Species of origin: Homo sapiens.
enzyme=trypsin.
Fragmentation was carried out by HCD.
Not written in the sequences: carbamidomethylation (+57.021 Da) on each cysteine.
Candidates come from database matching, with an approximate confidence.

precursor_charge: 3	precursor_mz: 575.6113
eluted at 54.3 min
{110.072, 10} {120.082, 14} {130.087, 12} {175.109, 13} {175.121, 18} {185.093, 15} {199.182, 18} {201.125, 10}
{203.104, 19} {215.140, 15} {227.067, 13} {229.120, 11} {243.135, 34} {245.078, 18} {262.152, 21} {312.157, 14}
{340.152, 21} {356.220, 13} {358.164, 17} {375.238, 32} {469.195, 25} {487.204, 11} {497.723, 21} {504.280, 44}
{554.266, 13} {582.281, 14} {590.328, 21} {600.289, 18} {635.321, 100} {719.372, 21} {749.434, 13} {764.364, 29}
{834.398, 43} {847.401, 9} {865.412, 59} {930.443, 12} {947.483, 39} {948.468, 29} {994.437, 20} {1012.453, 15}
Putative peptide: EDLELIM(+15.99)TEMEISR [almost certain, 99%]
Chemical formula: C71H121N17O28S2 | Monoisotopic mass: 1723.8008 Da | Precursor error: +6.5 ppm | Explained intensity: 67% | From protein: Huntingtin-interacting protein K (HYPK, Q9NX55)
Peak labels: 175.121 [y1], 201.125 [int IS], 215.140 [int LE-CO], 227.067 [b2-H2O], 229.120 [int DL], 243.135 [int LE], 245.078 [b2], 262.152 [y2], 340.152 [b3-H2O], 356.220 [int LEL], 358.164 [b3], 375.238 [y3], 469.195 [b4-H2O], 487.204 [b4], 497.723 [y8-H2O++], 504.280 [y4], 554.266 [y9-H2O++], 582.281 [b5-H2O], 600.289 [b5], 635.321 [y5], 764.364 [y6], 847.401 [y7-H2O], 865.412 [y7], 994.437 [y8-H2O], 1012.453 [y8]